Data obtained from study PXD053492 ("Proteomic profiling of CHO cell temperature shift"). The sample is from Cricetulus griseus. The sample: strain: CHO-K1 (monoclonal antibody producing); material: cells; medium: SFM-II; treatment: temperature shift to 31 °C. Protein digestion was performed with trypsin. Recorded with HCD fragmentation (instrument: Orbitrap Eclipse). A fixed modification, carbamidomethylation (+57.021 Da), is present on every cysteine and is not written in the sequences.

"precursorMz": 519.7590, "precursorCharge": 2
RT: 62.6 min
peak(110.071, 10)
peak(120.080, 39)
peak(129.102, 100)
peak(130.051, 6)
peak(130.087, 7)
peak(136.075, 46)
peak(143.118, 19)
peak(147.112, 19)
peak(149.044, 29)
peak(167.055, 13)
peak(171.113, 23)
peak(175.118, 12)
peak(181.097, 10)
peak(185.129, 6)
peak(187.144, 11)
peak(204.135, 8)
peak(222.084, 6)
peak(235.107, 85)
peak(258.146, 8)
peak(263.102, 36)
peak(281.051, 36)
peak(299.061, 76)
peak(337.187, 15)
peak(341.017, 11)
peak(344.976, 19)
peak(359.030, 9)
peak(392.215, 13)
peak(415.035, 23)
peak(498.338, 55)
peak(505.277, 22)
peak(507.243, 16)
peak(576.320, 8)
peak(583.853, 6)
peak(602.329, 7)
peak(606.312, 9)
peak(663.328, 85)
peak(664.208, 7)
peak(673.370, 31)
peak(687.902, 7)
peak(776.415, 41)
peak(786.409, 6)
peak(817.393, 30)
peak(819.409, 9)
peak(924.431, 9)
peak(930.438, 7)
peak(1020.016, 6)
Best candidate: DFIGVDSTGK
How sure: very strong, 99%
Not ruled out: none in contention
Mods: none; Chemical formula: C45H71N11O17; Calculated mass: 1037.5029 Da; Error: +0.5 ppm; Share of listed intensity explained: 43%; Bond coverage: 7 of 9; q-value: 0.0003; Order not shown by the fragments: D1-F2, S7-T8
Peaks accounted for:
peak(110.071, 10) = unknown
peak(120.080, 39) = imm F
peak(129.102, 100) = y1-H2O+
peak(130.051, 6) = unknown
peak(130.087, 7) = y1-NH3+
peak(136.075, 46) = unknown
peak(143.118, 19) = unknown
peak(147.112, 19) = y1+
peak(149.044, 29) = unknown
peak(167.055, 13) = unknown
peak(171.113, 23) = unknown
peak(175.118, 12) = unknown
peak(181.097, 10) = unknown
peak(185.129, 6) = unknown
peak(187.144, 11) = unknown
peak(204.135, 8) = y2+
peak(222.084, 6) = unknown
peak(235.107, 85) = a2+
peak(258.146, 8) = unknown
peak(263.102, 36) = b2+
peak(281.051, 36) = unknown
peak(299.061, 76) = unknown
peak(337.187, 15) = unknown
peak(341.017, 11) = unknown
peak(344.976, 19) = unknown
peak(359.030, 9) = unknown
peak(392.215, 13) = y4+
peak(415.035, 23) = unknown
peak(498.338, 55) = unknown
peak(505.277, 22) = unknown
peak(507.243, 16) = y5+
peak(576.320, 8) = unknown
peak(583.853, 6) = unknown
peak(602.329, 7) = unknown
peak(606.312, 9) = y6+
peak(663.328, 85) = y7+
peak(664.208, 7) = unknown
peak(673.370, 31) = unknown
peak(687.902, 7) = unknown
peak(776.415, 41) = y8+
peak(786.409, 6) = unknown
peak(817.393, 30) = unknown
peak(819.409, 9) = unknown
peak(924.431, 9) = unknown
peak(930.438, 7) = unknown
peak(1020.016, 6) = unknown